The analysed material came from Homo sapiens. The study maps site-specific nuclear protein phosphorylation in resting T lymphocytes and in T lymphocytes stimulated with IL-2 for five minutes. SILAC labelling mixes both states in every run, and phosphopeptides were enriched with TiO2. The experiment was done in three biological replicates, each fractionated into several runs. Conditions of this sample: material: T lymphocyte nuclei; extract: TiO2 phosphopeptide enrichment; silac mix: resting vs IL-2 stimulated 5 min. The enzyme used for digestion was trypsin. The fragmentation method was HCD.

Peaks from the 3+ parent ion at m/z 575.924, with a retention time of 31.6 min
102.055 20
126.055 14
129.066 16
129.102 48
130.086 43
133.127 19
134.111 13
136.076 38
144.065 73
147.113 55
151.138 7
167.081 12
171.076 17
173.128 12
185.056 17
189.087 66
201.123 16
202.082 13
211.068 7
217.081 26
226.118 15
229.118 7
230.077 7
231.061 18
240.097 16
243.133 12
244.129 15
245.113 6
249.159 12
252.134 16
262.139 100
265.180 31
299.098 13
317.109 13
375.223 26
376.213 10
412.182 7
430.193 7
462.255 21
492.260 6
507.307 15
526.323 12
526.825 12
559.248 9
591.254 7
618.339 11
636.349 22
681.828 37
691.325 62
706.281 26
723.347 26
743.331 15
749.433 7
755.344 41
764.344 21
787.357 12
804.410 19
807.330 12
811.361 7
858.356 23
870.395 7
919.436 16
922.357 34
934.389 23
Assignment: DTM(+15.99)ARSEDLDNSIDK (prob. 99%)
Theoretical neutral mass: 1724.7523 Da; Bond coverage: 10 of 14
Labelled peaks:
102.055 imm(E)
129.102 y1-H2O
130.086 y1-NH3
147.113 y1
173.128 SI-CO internal
189.087 a2
201.123 SI internal
202.082 NS internal
217.081 b2
229.118 DL internal
230.077 DN internal
244.129 y2-H2O
245.113 y2-NH3
262.139 y2
299.098 DNS-H2O internal
317.109 DNS internal
375.223 y3
430.193 LDNS internal
462.255 y4
559.248 y10-H2O 2+
591.254 b5
681.828 y12 2+
691.325 y6
723.347 y13-CH4SO 2+
743.331 b7-CH4SO
755.344 y13 2+
804.410 y7
807.330 b7
858.356 b8-CH4SO
919.436 y8
922.357 b8